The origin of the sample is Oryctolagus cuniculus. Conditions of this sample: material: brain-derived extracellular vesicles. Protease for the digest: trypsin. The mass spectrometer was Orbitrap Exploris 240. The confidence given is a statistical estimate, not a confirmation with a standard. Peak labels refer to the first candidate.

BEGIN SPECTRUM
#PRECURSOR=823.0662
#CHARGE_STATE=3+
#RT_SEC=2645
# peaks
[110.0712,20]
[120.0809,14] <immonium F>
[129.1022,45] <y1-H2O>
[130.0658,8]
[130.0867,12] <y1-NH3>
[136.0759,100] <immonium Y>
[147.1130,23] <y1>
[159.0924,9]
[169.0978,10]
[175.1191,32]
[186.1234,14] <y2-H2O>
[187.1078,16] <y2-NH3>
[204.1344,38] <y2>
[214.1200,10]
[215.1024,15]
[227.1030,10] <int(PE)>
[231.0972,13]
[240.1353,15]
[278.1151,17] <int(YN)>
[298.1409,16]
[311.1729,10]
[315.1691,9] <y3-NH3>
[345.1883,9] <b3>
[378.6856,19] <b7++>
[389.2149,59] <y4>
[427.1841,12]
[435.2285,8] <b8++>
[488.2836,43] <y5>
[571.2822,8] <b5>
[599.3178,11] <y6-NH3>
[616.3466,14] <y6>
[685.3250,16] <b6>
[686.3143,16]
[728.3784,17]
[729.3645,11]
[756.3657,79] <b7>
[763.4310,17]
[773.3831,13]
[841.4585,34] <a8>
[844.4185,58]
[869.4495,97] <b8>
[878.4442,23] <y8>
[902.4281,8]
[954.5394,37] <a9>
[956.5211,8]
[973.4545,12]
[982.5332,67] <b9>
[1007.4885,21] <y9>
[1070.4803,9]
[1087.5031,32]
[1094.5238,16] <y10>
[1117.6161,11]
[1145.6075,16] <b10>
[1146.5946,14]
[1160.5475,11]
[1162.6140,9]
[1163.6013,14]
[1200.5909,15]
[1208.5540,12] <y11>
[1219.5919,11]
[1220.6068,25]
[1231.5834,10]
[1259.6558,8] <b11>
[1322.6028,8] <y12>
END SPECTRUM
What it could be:
#1 TSRPENAIIYNNSEDFQVGQGK (prob. 99%)
Mods: none | Cleavages seen: 16 of 21 | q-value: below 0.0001 | Protein's organism: Oryctolagus cuniculus | Observed mass: 2466.177 Da | Residues the ladder does not order: T1-R3, P4-E5, D15-F16, G19-Q20